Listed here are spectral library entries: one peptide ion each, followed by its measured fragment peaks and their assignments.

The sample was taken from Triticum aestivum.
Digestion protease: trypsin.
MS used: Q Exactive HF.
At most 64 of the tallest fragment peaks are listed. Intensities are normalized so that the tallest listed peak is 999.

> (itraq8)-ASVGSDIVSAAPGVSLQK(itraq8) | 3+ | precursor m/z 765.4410
141.093 71
143.100 28
145.100 40
145.109 52
147.109 70
155.081 198 int. PG
159.076 60 int. SA
169.096 40 int. AP
173.128 31
187.107 29 int. SV
201.182 67
203.183 70
219.193 44
221.193 49
226.155 83
240.134 29 int. AAP
254.149 81 int. PGV
282.180 42
305.207 35 cleaved tag
310.186 51
323.171 89
337.186 29
338.233 29
341.181 61 int. PGVS
342.157 38
376.245 209 b1
402.210 45
411.216 95
426.269 48
436.254 39
451.312 236 y1
453.762 29
454.263 44 int. PGVSL
463.278 97 b2
467.758 164
516.818 255 y7^2+
517.284 34
544.336 58 b3-18
551.803 82
560.808 33
561.359 36 y2-18
562.344 228 b3
579.372 125 y2
582.325 49
587.319 48
619.365 59 b4
692.453 97 y3
706.397 53 b5
779.485 174 y4
803.412 33 b6-18
820.421 39
821.424 999 b6
878.549 32 y5
906.510 44 a7
933.504 40
934.508 463 b7
1031.620 46
1032.510 40
1032.628 600 y7
1102.593 145 b9-18
1120.600 48 b9
1173.625 56 b10-18
1191.643 75 b10
1262.684 166 b11
Assignment confidence: almost certain, 99%